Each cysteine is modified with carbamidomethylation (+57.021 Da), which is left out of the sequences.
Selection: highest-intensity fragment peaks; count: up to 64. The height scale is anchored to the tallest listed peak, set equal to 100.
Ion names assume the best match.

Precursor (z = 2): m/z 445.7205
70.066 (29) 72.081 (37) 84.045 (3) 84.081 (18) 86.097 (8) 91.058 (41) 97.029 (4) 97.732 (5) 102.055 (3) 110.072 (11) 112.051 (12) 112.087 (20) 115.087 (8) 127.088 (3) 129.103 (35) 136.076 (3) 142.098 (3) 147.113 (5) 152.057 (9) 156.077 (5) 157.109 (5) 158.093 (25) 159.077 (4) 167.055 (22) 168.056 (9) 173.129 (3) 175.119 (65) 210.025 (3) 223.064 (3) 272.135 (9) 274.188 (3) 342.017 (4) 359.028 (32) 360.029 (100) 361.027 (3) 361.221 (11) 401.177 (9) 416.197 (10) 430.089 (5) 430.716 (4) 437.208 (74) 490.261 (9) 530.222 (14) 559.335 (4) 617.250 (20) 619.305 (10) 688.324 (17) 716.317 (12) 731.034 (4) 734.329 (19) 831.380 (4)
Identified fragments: 437.21 = p-NH3^2, 175.12 = y1, 72.08 = imm(V), 158.09 = y1-NH3, 617.25 = b5, 112.09 = imm(R-NH3), 734.33 = y6, 688.32 = a6, 530.22 = b4, 716.32 = b6, 361.22 = y3, 619.31 = y5, 401.18 = b3, 272.14 = b2, 490.26 = y4, 157.11 = y1-H2O, 274.19 = y2, 84.05 = imm(E-H2O), 102.06 = imm(E)
Leading candidate: RDEESVR
P(correct): 99%
Elemental formula: C34H59N13O15; Precursor mass error: +1.2 ppm; Bond coverage: 6 of 6; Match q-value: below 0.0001; Observed mass: 889.426 Da; Residues whose order the peaks leave open: none

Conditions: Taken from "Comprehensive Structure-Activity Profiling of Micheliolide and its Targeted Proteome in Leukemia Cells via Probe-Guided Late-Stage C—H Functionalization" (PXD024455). The analysed material came from Homo sapiens. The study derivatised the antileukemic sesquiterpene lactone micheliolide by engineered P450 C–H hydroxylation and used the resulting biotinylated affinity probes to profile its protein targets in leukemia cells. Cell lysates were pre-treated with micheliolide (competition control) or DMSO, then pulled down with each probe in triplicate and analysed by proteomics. Experimental condition: strain: M9-ENL1; material: cell lysate; extract: neutravidin pull-down with biotinylated micheliolide probe. Proteolytic enzyme: trypsin. Acquisition details: instrument Q Exactive Plus, fragmentation HCD.